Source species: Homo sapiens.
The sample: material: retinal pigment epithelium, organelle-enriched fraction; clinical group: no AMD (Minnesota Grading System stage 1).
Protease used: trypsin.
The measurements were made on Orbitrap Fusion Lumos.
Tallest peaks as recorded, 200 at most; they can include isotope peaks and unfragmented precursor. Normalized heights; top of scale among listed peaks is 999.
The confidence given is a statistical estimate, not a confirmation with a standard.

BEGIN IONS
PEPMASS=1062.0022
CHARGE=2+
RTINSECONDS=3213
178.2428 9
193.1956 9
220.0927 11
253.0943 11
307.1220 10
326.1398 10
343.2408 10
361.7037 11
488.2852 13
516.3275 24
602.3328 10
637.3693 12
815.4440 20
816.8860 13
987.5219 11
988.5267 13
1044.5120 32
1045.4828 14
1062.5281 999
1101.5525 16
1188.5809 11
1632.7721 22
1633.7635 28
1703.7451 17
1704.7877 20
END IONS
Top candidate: VLFRPSDTANSSNQDALSSN
Posterior probability: 90%
Mods: none | Elemental formula: C87H139N27O35 | Theoretical neutral mass: 2121.9927 Da | Precursor error: -1.3 ppm | Matched intensity: 13% | Bond coverage: 8 of 19 | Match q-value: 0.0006 | Order not shown by the fragments: V1-R4, P5-D7, T8-A9, S12-D15, A16-L17, S19-N20
Assigned peaks: 220.09 (y2), 307.12 (y3), 516.33 (b4), 815.44 (b7), 987.52 (b9), 1101.55 (b10), 1188.58 (b11), 1632.77 (b15), 816.89 (b15 2+), 988.53 (b9 isotope), 1633.76 (b15 isotope)